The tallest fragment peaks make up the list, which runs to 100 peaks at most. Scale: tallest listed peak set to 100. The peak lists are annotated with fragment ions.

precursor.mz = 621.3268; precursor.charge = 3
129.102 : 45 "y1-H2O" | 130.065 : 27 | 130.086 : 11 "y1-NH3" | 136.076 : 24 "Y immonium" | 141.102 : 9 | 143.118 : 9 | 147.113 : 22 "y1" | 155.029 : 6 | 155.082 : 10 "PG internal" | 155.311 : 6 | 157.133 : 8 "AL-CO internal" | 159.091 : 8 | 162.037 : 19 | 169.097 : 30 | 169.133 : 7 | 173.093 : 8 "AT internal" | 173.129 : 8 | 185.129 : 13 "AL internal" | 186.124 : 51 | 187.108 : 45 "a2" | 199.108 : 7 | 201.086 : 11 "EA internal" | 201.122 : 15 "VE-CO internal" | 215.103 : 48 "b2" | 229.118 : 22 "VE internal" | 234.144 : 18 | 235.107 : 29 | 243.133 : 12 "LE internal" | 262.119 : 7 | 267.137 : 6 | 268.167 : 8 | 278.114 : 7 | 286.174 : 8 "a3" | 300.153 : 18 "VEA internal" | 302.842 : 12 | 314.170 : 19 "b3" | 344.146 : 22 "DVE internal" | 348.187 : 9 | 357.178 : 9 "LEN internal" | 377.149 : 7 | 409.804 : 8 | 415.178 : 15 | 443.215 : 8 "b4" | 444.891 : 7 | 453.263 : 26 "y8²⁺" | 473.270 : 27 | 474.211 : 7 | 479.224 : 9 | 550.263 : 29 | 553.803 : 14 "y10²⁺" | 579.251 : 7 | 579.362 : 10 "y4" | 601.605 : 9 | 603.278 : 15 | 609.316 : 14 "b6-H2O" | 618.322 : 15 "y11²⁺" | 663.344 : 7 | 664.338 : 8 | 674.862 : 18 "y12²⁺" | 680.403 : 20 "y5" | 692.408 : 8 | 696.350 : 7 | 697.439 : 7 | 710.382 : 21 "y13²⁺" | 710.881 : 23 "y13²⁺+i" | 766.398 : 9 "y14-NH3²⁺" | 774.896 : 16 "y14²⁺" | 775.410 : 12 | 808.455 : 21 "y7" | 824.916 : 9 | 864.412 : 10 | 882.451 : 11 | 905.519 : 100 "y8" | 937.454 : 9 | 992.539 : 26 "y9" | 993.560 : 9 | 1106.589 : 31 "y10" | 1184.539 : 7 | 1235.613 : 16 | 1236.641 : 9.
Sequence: VDVEALENSPGATYIRK (confidence 0.99)
Mods: none | Elemental formula: C81H132N22O28 | Mass error: +0.2 ppm | Intensity explained: 57% | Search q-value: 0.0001 | Species: Mus musculus | Order not fixed by the main ion series: V1-D2, G11-A12, Y14-R16

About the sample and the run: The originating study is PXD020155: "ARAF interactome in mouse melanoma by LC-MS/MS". The sample analysed here came from Mus musculus. Experimental condition: strain: NRAS-mutated mouse melanoma cells; material: cultured melanoma cells; medium: HAM F-12 with 10% fetal bovine serum; extract: anti-ARAF immunoprecipitation, on-bead tryptic digest. The peptides come from proteins digested with trypsin. Spectra from Q Exactive HF-X, fragmentation method HCD.